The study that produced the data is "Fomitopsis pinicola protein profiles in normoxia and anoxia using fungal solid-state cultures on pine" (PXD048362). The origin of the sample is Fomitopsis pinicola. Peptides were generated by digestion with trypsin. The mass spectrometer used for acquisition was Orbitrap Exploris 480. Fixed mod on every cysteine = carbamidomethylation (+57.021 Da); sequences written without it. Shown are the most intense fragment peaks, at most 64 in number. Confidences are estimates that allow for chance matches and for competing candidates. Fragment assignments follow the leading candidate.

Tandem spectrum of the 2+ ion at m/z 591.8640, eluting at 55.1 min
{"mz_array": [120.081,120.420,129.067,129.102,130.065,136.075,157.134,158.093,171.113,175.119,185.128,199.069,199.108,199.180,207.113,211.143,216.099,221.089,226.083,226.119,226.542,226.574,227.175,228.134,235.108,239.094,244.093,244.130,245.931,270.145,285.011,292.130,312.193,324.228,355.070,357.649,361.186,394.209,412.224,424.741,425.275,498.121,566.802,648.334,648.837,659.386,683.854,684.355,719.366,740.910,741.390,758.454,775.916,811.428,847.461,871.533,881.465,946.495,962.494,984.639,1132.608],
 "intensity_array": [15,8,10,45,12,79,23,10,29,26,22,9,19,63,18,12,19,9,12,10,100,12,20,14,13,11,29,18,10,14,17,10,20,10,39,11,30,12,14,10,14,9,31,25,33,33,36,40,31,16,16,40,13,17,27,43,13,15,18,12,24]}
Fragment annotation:
175.119  y1 +R
659.386  y7
758.454  y8 +V
871.533  y9 +L
984.639  y10 +I
199.108  b2 +TP
312.193  b3 +I
425.275  b4 +L
158.093  y1-NH3
171.113  a2
Proposed sequence: TPILVATAVAAR
P(correct): 90%
Monoisotopic mass: 1181.7132 Da; Intensity explained: 18%; Cleavages seen: 5 of 11; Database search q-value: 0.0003; From protein: RNA helicase (FOMPIDRAFT_1023527, S8ECM0)